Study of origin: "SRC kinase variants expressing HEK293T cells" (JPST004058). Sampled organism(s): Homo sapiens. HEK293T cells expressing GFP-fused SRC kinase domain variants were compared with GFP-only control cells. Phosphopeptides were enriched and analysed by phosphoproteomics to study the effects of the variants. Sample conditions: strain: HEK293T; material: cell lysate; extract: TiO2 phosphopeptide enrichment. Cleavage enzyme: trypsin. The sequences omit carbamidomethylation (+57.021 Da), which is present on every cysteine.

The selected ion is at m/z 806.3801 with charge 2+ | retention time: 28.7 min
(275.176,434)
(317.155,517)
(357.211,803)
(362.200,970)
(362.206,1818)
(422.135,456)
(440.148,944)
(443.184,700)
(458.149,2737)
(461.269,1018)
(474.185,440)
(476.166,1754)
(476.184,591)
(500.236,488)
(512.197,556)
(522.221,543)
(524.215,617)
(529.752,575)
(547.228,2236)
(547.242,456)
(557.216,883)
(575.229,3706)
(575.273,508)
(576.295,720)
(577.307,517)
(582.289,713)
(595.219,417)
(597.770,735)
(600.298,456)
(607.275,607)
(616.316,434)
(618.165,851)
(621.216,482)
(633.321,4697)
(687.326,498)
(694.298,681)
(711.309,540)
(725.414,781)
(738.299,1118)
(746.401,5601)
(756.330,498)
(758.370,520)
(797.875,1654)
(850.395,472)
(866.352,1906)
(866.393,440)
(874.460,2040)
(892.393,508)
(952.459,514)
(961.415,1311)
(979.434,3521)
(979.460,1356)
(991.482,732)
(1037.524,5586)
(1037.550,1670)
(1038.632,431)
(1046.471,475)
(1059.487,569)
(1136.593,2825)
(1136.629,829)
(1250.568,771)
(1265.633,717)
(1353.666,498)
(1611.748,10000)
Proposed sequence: SGDSEVYQLGDVSQK, probability 99%
Modifications: none
Theoretical neutral mass: 1610.7424 Da
Precursor error: +2.0 ppm
Matched intensity: 66%
Bond coverage: 10 of 14
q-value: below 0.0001
Protein match: Single-stranded DNA-binding protein, mitochondrial (SSBP1, Q04837)
Residues: 67-81
Precursor neutral mass: 1610.746 Da
Peak assignments: [(275.18, "y2"), (362.21, "y3"), (458.15, "b5-H2O"), (461.27, "y4"), (476.17, "b5"), (557.22, "b6-H2O"), (575.23, "b6"), (576.30, "y5"), (633.32, "y6"), (738.30, "b7"), (746.40, "y7"), (797.88, "p-NH3 2+"), (866.35, "b8"), (874.46, "y8"), (961.42, "b9-H2O"), (979.43, "b9"), (1037.52, "y9"), (1136.59, "y10"), (1250.57, "b12"), (1265.63, "y11"), (1611.75, "p")]